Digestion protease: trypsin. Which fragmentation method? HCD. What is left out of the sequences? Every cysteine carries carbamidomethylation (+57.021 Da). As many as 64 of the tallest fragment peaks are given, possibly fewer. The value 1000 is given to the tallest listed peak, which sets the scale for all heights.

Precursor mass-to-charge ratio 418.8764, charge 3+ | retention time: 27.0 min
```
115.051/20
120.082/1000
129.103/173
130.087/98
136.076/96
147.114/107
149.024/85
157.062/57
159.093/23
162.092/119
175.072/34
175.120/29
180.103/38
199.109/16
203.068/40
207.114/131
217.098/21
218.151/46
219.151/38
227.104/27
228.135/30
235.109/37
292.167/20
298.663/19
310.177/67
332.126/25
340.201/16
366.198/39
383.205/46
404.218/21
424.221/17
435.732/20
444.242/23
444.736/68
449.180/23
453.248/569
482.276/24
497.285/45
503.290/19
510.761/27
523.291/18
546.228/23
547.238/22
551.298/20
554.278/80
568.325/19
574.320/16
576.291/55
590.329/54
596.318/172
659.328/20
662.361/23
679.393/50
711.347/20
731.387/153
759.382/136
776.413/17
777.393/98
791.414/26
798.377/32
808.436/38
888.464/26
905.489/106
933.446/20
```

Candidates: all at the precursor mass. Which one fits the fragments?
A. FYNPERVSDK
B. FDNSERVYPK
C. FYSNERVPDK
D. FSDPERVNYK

Option: D; peptide: FSDPERVNYK. Matched b and y ion counts: 2 for A, 2 for B, 3 for C and 12 for D.

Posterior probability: 99%
Annotation: imm(F) (120.082); y1-H2O (129.103); y1-NH3 (130.087); imm(Y) (136.076); y1 (147.114); int. SD-CO (175.072); int. PE-CO (199.109); int. SD (203.068); a2 (207.114); b2-H2O (217.098); int. PE (227.104); b2 (235.109); y2-H2O (292.167); y2 (310.177); b3-H2O (332.126); y5++ (340.201); int. PER (383.205); y3 (424.221); y7-H2O++ (444.242); y7-NH3++ (444.736); y7++ (453.248); int. PERV (482.276); y8++ (510.761); y4 (523.291); y9++ (554.278); int. PERVN (596.318); y5-NH3 (662.361); y5 (679.393); int. PERVNY (759.382); y6-NH3 (791.414); y6 (808.436); y7-NH3 (888.464); y7 (905.489)